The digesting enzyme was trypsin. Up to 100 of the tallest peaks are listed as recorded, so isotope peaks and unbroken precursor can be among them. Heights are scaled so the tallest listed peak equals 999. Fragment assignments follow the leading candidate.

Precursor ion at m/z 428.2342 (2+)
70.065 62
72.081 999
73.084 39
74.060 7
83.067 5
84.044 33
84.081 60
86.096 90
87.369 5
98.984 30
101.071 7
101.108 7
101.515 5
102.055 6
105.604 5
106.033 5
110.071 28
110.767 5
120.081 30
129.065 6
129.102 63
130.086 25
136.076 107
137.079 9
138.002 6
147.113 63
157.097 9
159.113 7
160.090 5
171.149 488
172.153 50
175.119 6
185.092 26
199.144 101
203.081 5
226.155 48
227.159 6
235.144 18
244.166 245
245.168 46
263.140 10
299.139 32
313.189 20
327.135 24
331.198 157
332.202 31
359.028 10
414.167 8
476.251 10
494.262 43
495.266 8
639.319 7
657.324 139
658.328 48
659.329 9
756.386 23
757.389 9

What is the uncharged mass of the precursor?
854.454 Da, obtained as 2 × (m/z − 1.00728).

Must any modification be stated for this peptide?
None to report.

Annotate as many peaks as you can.
72.081 is imm(V), 171.149 is a2, 244.166 is y2, 331.198 is y3, 657.324 is y5, 136.076 is imm(Y), 199.144 is b2, 129.102 is y1-18, 147.113 is y1, 70.065 is imm(P), 84.081 is imm(K-17), 172.153 is a2+i, 658.328 is y5+i, 226.155 is y2-18, 245.168 is y2+i, 494.262 is y4, 73.084 is imm(V)+i, 299.139 is internal YY-28, 332.202 is y3+i, 185.092 is internal SP, 130.086 is y1-17, 327.135 is internal YY, 756.386 is y6, 313.189 is y3-18, 235.144 is internal VY-28, 263.140 is internal VY, 476.251 is y4-18, 157.097 is internal SP-28, 757.389 is y6+i, 659.329 is y5+2i, 137.079 is imm(Y)+i, 414.167 is internal YYS, 495.266 is y4+i, 101.108 is imm(K), 639.319 is y5-18, 227.159 is y2-18+i

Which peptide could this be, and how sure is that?
#1 VVYYSPK - 99%

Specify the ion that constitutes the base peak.
For m/z 72.081, the assignment is imm(V): the immonium ion of valine.

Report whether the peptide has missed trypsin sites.
No, none.